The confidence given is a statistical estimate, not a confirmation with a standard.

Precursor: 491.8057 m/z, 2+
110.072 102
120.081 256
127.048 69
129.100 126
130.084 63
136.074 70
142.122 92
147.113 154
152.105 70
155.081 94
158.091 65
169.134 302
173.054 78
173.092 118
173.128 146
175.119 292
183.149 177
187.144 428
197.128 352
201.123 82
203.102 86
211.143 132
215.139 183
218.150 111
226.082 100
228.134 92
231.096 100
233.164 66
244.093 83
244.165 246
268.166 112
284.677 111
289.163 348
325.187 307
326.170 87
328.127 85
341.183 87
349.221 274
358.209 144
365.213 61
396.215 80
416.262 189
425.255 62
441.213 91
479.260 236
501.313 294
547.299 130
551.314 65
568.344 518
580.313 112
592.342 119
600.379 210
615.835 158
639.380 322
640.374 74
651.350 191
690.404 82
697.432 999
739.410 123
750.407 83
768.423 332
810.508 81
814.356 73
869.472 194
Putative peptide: ATLPVVNLR (0.99)
Error: -0.3 ppm
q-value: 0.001
Protein match: Collagen type XVIII alpha 1 chain (COL18A1, F1N6W9)
Taxon: Bos taurus
Measured neutral mass: 981.597 Da
Peak assignments: 175.119 is y_1, 501.313 is y_4, 600.379 is y_5, 697.432 is y_6, 349.221 is y_6^2, 810.508 is y_7, 173.092 is b_2, 158.091 is y_1-NH3, 155.081 is b_2-H2O, 268.166 is b_3-H2O, 365.213 is b_4-H2O

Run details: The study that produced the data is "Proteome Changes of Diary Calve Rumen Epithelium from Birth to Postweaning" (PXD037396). Biological source: Bos taurus. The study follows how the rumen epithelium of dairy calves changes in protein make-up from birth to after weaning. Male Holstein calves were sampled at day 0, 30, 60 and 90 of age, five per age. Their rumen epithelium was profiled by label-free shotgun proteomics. Conditions of this sample: strain: Holstein; material: rumen epithelium. Digestion enzyme: trypsin. The peptide ions were fragmented by HCD; the mass spectrometer was Q Exactive HF.